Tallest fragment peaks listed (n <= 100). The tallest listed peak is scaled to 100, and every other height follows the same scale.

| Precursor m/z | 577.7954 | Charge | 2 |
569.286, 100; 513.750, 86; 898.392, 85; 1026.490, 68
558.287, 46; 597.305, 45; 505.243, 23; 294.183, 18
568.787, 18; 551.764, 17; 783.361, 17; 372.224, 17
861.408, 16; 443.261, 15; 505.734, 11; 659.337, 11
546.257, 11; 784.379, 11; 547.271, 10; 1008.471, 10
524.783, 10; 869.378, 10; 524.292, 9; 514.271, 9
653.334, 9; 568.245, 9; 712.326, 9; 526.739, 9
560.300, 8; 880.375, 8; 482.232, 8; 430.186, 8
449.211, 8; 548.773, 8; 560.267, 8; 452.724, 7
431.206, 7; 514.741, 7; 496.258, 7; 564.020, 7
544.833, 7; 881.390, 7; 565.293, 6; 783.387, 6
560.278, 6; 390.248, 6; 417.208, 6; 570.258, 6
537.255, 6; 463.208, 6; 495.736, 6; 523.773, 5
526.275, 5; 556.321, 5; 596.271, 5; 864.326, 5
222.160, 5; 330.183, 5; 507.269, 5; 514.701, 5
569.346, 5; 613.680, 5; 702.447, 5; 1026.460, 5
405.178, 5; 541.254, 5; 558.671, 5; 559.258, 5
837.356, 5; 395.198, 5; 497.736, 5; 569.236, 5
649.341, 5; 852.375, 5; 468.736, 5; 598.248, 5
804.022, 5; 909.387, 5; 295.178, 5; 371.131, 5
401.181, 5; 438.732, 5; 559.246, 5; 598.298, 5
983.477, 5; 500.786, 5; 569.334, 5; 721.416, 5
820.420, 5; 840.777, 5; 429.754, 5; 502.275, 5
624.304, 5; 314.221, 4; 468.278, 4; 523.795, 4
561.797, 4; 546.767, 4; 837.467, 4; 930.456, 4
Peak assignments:
| m/z | ion |
|---|---|
| 294.183 | y2 |
| 372.224 | b3 |
| 431.206 | b7^2 |
| 443.261 | b4 |
| 495.736 | b8-H2O^2 |
| 496.258 | y3 |
| 505.243 | y8-NH3^2 |
| 513.750 | y8^2 |
| 541.254 | b5-NH3 |
| 558.287 | b5 |
| 568.787 | precursor-H2O^2 |
| 569.286 | precursor-NH3^2 |
| 597.305 | y4 |
| 659.337 | b6 |
| 712.326 | y5 |
| 783.361 | y6 |
| 861.408 | b7 |
| 880.375 | y7-H2O |
| 898.392 | y7 |
| 1008.471 | b8 |
| 1026.490 | y8 |
Match: KKDADTW(ox)FK
Confidence: 90%
Modified residues: oxidation on W7; Molecular formula: C53H79N13O16; Precursor mass error: -0.5 ppm; Explained intensity: 56%; Bond coverage: 8 of 8; Residues whose order the peaks leave open: none

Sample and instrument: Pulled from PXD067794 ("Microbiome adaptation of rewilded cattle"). The sample originates from Bos taurus. Sample conditions: material: feces; setting: rewilded free-ranging herd, forest and coastal foraging; extract: microbial cell protein, in-gel tryptic digest. Proteins were cut into peptides with trypsin. Which instrument? timsTOF Pro.